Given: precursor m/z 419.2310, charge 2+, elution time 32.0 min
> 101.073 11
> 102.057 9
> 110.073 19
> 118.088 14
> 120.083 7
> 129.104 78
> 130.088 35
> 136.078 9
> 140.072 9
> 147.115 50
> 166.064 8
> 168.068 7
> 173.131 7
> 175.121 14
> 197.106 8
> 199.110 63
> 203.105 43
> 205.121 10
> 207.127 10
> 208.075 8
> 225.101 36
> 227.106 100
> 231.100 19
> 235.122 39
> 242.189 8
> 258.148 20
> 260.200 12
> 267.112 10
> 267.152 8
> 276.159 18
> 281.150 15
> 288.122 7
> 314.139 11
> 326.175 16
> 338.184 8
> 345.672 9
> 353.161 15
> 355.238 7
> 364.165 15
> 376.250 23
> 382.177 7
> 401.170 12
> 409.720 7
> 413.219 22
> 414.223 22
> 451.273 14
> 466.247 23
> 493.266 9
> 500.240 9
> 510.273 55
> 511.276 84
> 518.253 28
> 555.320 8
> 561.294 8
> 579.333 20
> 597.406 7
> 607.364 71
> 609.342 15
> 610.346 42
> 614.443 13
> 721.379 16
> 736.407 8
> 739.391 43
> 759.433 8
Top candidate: TEGVIYR, 90%
PTMs: none | Mass error: +9.8 ppm | Matched intensity: 15% | Bond coverage: 6 of 6 | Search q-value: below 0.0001 | Neutral mass: 836.447 Da
Peaks accounted for: 102.057 = immonium E | 136.078 = immonium Y | 175.121 = y1 | 203.105 = a2 | 231.100 = b2 | 288.122 = b3 | 338.184 = y2 | 451.273 = y3 | 607.364 = y5 | 736.407 = y6

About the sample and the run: Sample conditions: material: bacterial cells; medium: meat simulation medium; time: exponential growth phase. The proteins were cleaved with trypsin. Spectra were recorded on Q Exactive HF-X using HCD fragmentation.